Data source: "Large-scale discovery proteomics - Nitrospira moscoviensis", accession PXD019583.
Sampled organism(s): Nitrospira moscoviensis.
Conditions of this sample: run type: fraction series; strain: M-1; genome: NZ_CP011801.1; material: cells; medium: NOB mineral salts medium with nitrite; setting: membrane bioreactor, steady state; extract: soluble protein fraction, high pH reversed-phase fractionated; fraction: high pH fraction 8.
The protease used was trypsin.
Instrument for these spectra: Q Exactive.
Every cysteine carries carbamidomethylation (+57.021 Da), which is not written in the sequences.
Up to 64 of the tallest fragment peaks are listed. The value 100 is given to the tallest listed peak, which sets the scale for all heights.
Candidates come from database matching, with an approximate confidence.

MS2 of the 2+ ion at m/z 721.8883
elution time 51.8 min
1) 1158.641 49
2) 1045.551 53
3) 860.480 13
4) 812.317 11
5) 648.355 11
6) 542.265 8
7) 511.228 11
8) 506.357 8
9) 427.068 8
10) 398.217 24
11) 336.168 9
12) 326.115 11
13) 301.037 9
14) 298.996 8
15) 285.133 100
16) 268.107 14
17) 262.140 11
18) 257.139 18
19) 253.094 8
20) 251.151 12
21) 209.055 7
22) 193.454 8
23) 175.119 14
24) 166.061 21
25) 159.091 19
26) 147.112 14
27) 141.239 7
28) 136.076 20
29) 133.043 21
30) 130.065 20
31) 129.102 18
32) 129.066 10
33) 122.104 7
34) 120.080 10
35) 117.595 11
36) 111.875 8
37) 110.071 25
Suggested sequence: FHLGQTVATIAER - 0.90
Modified residues: none
Elemental formula: C64H103N19O19
Calculated mass: 1441.7678 Da
Error: -4.0 ppm
Matched intensity: 52%
Cleavages seen: 5 of 12
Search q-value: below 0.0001
Source protein: Ferredoxin--NAD(+) reductase (NITMOv2_1384, A0A0K2GA10)
Protein positions: 329-341
Stretches of unproven order: G4-Q5, T6-E12
Assigned peaks:
1) 1158.641 49 (y11)
2) 1045.551 53 (y10)
3) 860.480 13 (y8)
4) 812.317 11 (n/a)
5) 648.355 11 (y12++)
6) 542.265 8 (n/a)
7) 511.228 11 (n/a)
8) 506.357 8 (n/a)
9) 427.068 8 (n/a)
10) 398.217 24 (b3)
11) 336.168 9 (n/a)
12) 326.115 11 (n/a)
13) 301.037 9 (n/a)
14) 298.996 8 (n/a)
15) 285.133 100 (b2)
16) 268.107 14 (n/a)
17) 262.140 11 (n/a)
18) 257.139 18 (a2)
19) 253.094 8 (n/a)
20) 251.151 12 (int. HL)
21) 209.055 7 (n/a)
22) 193.454 8 (n/a)
23) 175.119 14 (y1)
24) 166.061 21 (n/a)
25) 159.091 19 (n/a)
26) 147.112 14 (n/a)
27) 141.239 7 (n/a)
28) 136.076 20 (n/a)
29) 133.043 21 (n/a)
30) 130.065 20 (n/a)
31) 129.102 18 (n/a)
32) 129.066 10 (n/a)
33) 122.104 7 (n/a)
34) 120.080 10 (immonium F)
35) 117.595 11 (n/a)
36) 111.875 8 (n/a)
37) 110.071 25 (immonium H)